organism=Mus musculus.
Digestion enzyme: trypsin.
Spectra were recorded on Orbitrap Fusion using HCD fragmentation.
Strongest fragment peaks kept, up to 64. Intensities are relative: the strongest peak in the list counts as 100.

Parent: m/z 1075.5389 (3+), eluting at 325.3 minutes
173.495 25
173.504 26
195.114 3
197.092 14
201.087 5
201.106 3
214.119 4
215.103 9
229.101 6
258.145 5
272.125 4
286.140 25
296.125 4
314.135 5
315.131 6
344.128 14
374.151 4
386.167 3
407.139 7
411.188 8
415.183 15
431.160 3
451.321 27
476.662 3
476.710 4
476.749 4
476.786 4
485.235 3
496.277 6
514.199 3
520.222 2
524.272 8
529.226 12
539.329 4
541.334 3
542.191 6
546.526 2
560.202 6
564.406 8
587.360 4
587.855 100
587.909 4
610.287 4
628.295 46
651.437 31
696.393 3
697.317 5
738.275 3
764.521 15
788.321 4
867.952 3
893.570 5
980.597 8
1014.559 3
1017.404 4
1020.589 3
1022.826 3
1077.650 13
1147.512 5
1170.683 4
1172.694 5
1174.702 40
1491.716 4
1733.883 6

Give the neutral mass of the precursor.
In daltons, 3223.595, from (m/z − 1.00728) × 3.

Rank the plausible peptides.
(+42.01)-TAAENVC(+57.02)YTLINVPMDSEPPSEISLK(+304.21), probability 99%

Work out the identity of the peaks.
| m/z | ion |
|---|---|
| 195.114 | internal-PP |
| 197.092 | b2-H2O |
| 201.087 | internal-AE |
| 201.106 | internal-PM-CO |
| 214.119 | internal-NV |
| 215.103 | b2 |
| 229.101 | internal-PM |
| 258.145 | a3 |
| 272.125 | internal-AAE |
| 286.140 | b3 |
| 296.125 | internal-SEP-H2O |
| 314.135 | internal-SEP |
| 315.131 | internal-AEN |
| 344.128 | internal-PMD |
| 374.151 | internal-NVC(+57.02) |
| 386.167 | internal-AAEN |
| 411.188 | internal-SEPP |
| 415.183 | b4 |
| 431.160 | internal-PMDS |
| 451.321 | y1 |
| 524.272 | internal-PPSEI |
| 529.226 | b5 |
| 539.329 | y7²⁺ |
| 560.202 | internal-PMDSE |
| 564.406 | y2 |
| 587.855 | y8²⁺ |
| 610.287 | b6-H2O |
| 628.295 | b6 |
| 651.437 | y3 |
| 764.521 | y4 |
| 788.321 | b7 |
| 893.570 | y5 |
| 980.597 | y6 |
| 1077.650 | y7 |
| 1147.512 | b10-H2O |
| 1174.702 | y8 |
| 1491.716 | b13 |

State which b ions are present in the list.
b2, b3, b4, b5, b6, b7 and b13.